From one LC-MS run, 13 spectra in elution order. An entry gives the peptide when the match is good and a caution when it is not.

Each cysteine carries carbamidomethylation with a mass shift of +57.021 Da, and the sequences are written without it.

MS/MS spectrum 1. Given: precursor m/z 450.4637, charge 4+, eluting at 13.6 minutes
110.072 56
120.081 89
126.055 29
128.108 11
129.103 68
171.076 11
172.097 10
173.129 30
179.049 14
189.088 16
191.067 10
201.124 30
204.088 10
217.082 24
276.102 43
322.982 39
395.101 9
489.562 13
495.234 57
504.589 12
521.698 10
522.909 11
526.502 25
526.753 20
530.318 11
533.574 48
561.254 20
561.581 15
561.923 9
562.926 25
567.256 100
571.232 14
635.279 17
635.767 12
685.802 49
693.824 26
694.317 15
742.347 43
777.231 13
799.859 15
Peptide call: VTDLTKVHKECCHGD
Estimated confidence: 0.99
Chemical formula: C73H119N23O26S2; Matched intensity: 49%
Identified fragments:
191.07 y2
777.23 y6
521.70 y8^2
571.23 y9^2
635.28 y10^2
685.80 y11^2
742.35 y12^2
495.23 y12^3
799.86 y13^2
533.57 y13^3
567.26 y14^3
201.12 b2
173.13 a2
189.09 internal TD-CO
217.08 internal TD
110.07 imm. H

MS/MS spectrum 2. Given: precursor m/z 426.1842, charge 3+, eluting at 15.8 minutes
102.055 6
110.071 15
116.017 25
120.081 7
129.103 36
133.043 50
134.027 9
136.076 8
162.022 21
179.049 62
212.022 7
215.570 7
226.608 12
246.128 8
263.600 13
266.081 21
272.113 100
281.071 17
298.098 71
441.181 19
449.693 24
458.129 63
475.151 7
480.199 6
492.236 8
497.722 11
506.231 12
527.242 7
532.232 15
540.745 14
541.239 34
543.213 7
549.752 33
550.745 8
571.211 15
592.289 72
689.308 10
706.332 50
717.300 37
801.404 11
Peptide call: CHCINGRLSC
Estimated confidence: 0.99
Chemical formula: C48H81N19O16S3; Matched intensity: 61%
Identified fragments:
179.05 y1
266.08 y2
592.29 y5
706.33 y6
298.10 b2
458.13 b3
571.21 b4
449.69 b7^2
506.23 b8^2
549.75 b9^2
689.31 y6-NH3
801.40 y7-H2O
441.18 b7-NH3^2
497.72 b8-NH3^2
540.75 b9-H2O^2
541.24 b9-NH3^2
133.04 a1
110.07 imm. H

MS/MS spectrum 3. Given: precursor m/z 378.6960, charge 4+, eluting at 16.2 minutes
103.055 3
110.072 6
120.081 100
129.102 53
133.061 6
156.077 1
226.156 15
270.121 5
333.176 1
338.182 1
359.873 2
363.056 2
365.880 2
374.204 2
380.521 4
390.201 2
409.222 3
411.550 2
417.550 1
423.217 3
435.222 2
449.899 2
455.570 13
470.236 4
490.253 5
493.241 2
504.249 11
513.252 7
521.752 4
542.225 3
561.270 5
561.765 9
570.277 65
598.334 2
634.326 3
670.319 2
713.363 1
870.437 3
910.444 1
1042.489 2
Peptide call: FPKPGGSQDKSLHN
Estimated confidence: 0.99
Chemical formula: C66H102N20O21; Matched intensity: 73%
Identified fragments:
133.06 y1
270.12 y2
470.24 y4
598.33 y5
713.36 y6
493.24 y9^2
1042.49 y10
521.75 y10^2
570.28 y11^2
380.52 y11^3
634.33 y12^2
423.22 y12^3
455.57 y13^3
910.44 y8-H2O
561.27 y11-H2O^2
561.77 y11-NH3^2
513.25 b10-NH3^2
226.16 internal PK
338.18 internal SLH
542.23 internal PGGSQD
110.07 imm. H
120.08 imm. F

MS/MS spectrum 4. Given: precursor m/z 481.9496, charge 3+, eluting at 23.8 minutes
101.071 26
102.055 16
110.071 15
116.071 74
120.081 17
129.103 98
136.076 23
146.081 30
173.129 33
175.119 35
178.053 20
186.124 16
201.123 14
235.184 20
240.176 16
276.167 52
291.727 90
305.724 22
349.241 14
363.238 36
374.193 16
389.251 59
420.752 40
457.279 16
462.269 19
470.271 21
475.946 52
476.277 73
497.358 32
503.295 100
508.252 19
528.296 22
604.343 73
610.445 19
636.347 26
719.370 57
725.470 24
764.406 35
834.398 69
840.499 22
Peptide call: LRKVIDDTNITR
Estimated confidence: 0.99
Chemical formula: C61H110N20O20; Matched intensity: 57%
Identified fragments:
175.12 y1
276.17 y2
389.25 y3
503.30 y4
604.34 y5
719.37 y6
834.40 y7
497.36 b4
610.45 b5
305.72 b5^2
725.47 b6
363.24 b6^2
840.50 b7
420.75 b7^2
528.30 b9^2
186.12 y3-H2O^2
240.18 b4-H2O^2
462.27 b8-H2O^2
475.95 precursor-H2O^3
476.28 precursor-NH3^3

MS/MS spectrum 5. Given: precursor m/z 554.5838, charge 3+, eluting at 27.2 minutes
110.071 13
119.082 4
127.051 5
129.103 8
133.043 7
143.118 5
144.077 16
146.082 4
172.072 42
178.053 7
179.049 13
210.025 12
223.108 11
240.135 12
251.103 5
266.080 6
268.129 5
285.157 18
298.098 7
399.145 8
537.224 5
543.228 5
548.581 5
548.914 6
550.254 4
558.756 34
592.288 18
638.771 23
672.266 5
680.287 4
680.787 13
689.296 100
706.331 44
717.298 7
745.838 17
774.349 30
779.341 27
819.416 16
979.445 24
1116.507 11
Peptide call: NGITCHCINGRLSC
Estimated confidence: 0.99
Chemical formula: C64H108N24O22S3; Matched intensity: 79%
Identified fragments:
179.05 y1
266.08 y2
592.29 y5
706.33 y6
819.42 y7
979.45 y8
1116.51 y9
558.76 y9^2
638.77 y10^2
689.30 y11^2
745.84 y12^2
774.35 y13^2
172.07 b2
285.16 b3
680.29 y11-H2O^2
680.79 y11-NH3^2
268.13 b3-NH3
144.08 a2
548.58 precursor-H2O^3
298.10 internal CH
399.15 internal TCH
110.07 imm. H
133.04 imm. C(cam)
548.91 precursor-H2O^3 iso1

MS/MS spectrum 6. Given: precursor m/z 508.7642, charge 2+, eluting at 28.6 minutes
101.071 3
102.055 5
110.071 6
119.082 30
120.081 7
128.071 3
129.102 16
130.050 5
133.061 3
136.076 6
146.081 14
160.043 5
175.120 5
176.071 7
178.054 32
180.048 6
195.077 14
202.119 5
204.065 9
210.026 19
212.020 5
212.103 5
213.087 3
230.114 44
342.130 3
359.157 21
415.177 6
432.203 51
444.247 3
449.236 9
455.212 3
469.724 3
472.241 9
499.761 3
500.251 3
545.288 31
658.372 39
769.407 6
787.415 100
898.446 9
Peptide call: TQEIIPCR
Estimated confidence: 0.99
Chemical formula: C42H73N13O14S; Matched intensity: 66%
Identified fragments:
175.12 y1
432.20 y3
545.29 y4
658.37 y5
787.42 y6
230.11 b2
359.16 b3
472.24 b4
415.18 y3-NH3
769.41 y6-H2O
898.45 y7-NH3
449.24 y7-H2O^2
212.10 b2-H2O
213.09 b2-NH3
342.13 b3-NH3
455.21 b4-NH3
202.12 a2
444.25 a4
499.76 precursor-H2O^2
500.25 precursor-NH3^2
101.07 imm. Q
102.06 imm. E

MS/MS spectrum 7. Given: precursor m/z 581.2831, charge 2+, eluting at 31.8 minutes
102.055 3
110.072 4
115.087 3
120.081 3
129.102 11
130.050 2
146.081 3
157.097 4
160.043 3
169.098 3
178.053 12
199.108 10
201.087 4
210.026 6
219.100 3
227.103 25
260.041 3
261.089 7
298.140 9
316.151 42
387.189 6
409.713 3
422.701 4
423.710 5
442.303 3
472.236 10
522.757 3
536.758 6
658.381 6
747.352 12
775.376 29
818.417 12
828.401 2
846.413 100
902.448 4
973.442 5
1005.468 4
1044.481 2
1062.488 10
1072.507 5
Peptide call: VGGERFEAPEA
Estimated confidence: 0.99
Chemical formula: C50H76N14O18; Matched intensity: 79%
Identified fragments:
219.10 y2
316.15 y3
387.19 y4
1005.47 y9
1062.49 y10
157.10 b2
775.38 b7
846.41 b8
423.71 b8^2
472.24 b9^2
1072.51 b10
536.76 b10^2
201.09 y2-H2O
298.14 y3-H2O
1044.48 y10-H2O
828.40 b8-H2O
129.10 a2
818.42 a8
169.10 internal AP
199.11 internal PE-CO
227.10 internal PE
102.06 imm. E
120.08 imm. F

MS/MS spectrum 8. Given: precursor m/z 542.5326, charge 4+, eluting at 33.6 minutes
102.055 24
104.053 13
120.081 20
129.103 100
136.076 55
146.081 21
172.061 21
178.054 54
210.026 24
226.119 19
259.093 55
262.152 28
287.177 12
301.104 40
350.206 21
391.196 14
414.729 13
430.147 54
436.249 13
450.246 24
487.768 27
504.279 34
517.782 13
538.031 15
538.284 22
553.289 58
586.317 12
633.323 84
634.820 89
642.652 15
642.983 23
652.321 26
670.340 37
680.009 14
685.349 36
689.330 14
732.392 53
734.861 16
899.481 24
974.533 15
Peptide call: IKKDVDEAYMNKVELESR
Estimated confidence: 0.99
Chemical formula: C93H155N25O32S; Matched intensity: 59%
Identified fragments:
262.15 y2
391.20 y3
504.28 y4
633.32 y5
732.39 y6
974.53 y8
487.77 y8^2
553.29 y9^2
634.82 y10^2
670.34 y11^2
734.86 y12^2
642.65 y16^3
685.35 y17^3
350.21 b6^2
414.73 b7^2
899.48 b8
450.25 b8^2
538.03 precursor-H2O^4
102.06 imm. E
104.05 imm. M
136.08 imm. Y
538.28 precursor-H2O^4 iso1
642.98 y16^3 iso1

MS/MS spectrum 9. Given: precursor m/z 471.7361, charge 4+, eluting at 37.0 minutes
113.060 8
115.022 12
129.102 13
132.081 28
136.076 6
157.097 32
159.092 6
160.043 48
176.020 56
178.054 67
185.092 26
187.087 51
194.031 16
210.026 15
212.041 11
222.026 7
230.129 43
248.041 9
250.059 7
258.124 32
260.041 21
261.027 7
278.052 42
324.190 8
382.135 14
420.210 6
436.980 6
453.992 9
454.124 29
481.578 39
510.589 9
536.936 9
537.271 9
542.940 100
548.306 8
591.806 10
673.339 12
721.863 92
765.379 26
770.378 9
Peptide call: AWPSPYKDYEVKKEGS
Estimated confidence: 0.99
Chemical formula: C87H126N20O27; Matched intensity: 48%
Identified fragments:
420.21 y4
548.31 y5
324.19 y6^2
591.81 y10^2
673.34 y11^2
721.86 y12^2
481.58 y12^3
765.38 y13^2
510.59 y13^3
542.94 y14^3
258.12 b2
230.13 a2
157.10 internal PS-CO
185.09 internal PS
136.08 imm. Y
159.09 imm. W

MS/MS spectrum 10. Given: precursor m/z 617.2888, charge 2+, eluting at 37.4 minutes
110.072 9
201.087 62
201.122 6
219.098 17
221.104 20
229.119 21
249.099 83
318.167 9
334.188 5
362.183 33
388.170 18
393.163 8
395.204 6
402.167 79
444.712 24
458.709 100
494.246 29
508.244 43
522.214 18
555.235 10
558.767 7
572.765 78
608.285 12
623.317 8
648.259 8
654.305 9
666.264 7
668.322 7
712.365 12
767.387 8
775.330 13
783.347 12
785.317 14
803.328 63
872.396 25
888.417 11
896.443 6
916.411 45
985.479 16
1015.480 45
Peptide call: [-17.0265]-QHLCGSHLVEA
Estimated confidence: 0.99
Chemical formula: C52H80N16O17S; Matched intensity: 86%
Identified fragments:
219.10 y2
318.17 y3
712.37 y7
872.40 y8
985.48 y9
249.10 b2
362.18 b3
522.21 b4
666.26 b6
803.33 b7
402.17 b7^2
916.41 b8
458.71 b8^2
1015.48 b9
508.24 b9^2
572.77 b10^2
201.09 y2-H2O
648.26 b6-H2O
785.32 b7-H2O
393.16 b7-H2O^2
221.10 a2
334.19 a3
775.33 a7
888.42 a8
608.29 precursor-H2O^2
201.12 internal VE-CO
229.12 internal VE
395.20 internal GSHL
110.07 imm. H

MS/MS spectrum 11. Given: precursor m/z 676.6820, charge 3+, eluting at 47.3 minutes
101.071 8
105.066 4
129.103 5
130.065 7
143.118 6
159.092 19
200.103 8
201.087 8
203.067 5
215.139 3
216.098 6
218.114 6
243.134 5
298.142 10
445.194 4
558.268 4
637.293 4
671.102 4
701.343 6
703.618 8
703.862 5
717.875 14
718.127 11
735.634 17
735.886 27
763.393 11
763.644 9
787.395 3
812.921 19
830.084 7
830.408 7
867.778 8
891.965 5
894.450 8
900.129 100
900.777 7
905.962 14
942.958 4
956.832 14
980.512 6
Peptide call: SQGLVDREKGLSAEPGWQA
Estimated confidence: 0.60
Also possible: none of these (0.40)
Identified fragments:
218.11 y2
558.27 y5
216.10 b2
735.89 b14^2
812.92 b16^2
905.96 b17^2
200.10 y2-H2O
201.09 y2-NH3
298.14 internal AEP
101.07 imm. Q
159.09 imm. W

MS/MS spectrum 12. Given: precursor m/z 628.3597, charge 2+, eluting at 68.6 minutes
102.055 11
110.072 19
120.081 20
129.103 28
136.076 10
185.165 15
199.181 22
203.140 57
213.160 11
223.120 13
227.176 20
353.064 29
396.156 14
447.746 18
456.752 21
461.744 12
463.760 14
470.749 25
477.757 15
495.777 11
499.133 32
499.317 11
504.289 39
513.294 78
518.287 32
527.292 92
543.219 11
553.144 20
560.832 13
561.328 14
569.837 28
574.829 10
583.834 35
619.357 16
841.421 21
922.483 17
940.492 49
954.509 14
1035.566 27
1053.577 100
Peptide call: EEHFKGLVLIA
Estimated confidence: 0.99
Chemical formula: C59H94N14O16; Matched intensity: 62%
Identified fragments:
203.14 y2
499.32 y9^2
396.16 b3
543.22 b4
841.42 b7
940.49 b8
470.75 b8^2
1053.58 b9
527.29 b9^2
583.83 b10^2
922.48 b8-H2O
461.74 b8-H2O^2
1035.57 b9-H2O
518.29 b9-H2O^2
574.83 b10-H2O^2
102.06 a1
619.36 precursor-H2O^2
185.17 internal LV-CO
199.18 internal LI-CO
213.16 internal LV
227.18 internal LI
110.07 imm. H
120.08 imm. F

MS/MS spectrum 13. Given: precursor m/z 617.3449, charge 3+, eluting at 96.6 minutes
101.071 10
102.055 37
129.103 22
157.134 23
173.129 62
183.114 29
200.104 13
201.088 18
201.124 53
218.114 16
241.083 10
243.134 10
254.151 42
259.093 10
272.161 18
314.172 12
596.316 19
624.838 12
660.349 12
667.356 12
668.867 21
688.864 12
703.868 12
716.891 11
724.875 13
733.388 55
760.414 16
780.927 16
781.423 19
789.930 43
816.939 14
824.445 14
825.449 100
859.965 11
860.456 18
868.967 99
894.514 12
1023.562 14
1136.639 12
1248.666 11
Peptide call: LSAIEAELEKVAHQLQA
Estimated confidence: 0.90
Chemical formula: C81H136N22O27; Matched intensity: 87%
Identified fragments:
218.11 y2
596.32 y5
667.36 y6
894.51 y8
1023.56 y9
1136.64 y10
668.87 y12^2
733.39 y13^2
789.93 y14^2
825.45 y15^2
868.97 y16^2
201.12 b2
272.16 b3
760.41 b14^2
200.10 y2-H2O
201.09 y2-NH3
314.17 y3-NH3
1248.67 y11-NH3
624.84 y11-NH3^2
660.35 y12-NH3^2
724.88 y13-NH3^2
780.93 y14-H2O^2
781.42 y14-NH3^2
859.97 y16-H2O^2
860.46 y16-NH3^2
183.11 b2-H2O
254.15 b3-H2O
173.13 a2
243.13 internal IE
101.07 imm. Q
102.06 imm. E

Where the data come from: The sample material stems from Homo sapiens. Conditions of this sample: genotype: wild type. The analysis was done without digesting the sample with a protease. Instrument = Orbitrap Exploris 480.